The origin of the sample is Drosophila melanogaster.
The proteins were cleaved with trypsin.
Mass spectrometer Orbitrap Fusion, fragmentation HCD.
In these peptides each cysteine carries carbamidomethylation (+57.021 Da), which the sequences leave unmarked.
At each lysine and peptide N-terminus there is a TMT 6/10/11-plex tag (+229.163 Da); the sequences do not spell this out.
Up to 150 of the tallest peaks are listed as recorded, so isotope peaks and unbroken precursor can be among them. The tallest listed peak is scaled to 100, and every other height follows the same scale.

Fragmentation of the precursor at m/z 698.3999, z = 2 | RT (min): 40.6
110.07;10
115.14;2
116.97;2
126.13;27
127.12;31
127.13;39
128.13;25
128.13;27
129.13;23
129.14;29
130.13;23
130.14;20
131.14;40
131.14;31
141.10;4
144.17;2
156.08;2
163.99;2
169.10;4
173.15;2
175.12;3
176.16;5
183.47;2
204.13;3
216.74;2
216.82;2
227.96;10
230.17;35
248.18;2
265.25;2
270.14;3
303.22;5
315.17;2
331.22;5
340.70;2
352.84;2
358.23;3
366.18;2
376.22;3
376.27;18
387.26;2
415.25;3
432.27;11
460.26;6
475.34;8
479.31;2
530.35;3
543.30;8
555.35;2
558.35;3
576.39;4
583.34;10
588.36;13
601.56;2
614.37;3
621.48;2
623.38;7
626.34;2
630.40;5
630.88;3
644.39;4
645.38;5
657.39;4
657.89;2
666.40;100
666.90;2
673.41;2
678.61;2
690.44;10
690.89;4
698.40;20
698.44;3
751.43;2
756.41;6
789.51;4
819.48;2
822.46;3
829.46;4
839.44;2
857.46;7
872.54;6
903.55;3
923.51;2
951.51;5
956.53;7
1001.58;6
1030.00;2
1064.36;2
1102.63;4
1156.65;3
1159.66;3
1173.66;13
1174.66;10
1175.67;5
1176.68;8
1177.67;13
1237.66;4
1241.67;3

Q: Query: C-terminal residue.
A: It is lysine (K).

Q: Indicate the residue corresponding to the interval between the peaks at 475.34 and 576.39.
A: The gap comes to 101.05. The residue that fits is threonine (T), residue mass 101.05.

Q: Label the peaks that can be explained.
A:
| m/z | ion |
|---|---|
| 376.27 | y1 +K |
| 475.34 | y2 +V |
| 576.39 | y3 +T |
| 690.44 | y4 +N |
| 789.51 | y5 +V |
| 331.22 | b1 +T |
| 460.26 | b2 +E |
| 673.41 | y4-NH3 |
| 872.54 | y6-CH4SO |
| 1001.58 | y7-CH4SO |
| 543.30 | b3-CH4SO |
| 756.41 | b5-CH4SO |
| 857.46 | b6-CH4SO |
| 956.53 | b7-CH4SO |
| 303.22 | a1 |
| 432.27 | a2 |
| 666.40 | precursor-CH4SO^2 |
| 698.40 | precursor^2 |
| 230.17 | tag ion |
| 126.13 | tag reporter |
| 127.12 | tag reporter |
| 127.13 | tag reporter |
| 128.13 | tag reporter |
| 128.13 | tag reporter |
| 129.13 | tag reporter |
| 129.14 | tag reporter |
| 130.13 | tag reporter |
| 130.14 | tag reporter |
| 131.14 | tag reporter |
| 131.14 | tag reporter |
| 666.90 | precursor-CH4SO^2 M+1 |

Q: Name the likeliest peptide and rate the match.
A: TEM(ox)VNTVK
P(correct): 99%

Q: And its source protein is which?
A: LD46404p (Dmel\CG16753, Q9VZV8), residues 134 to 141.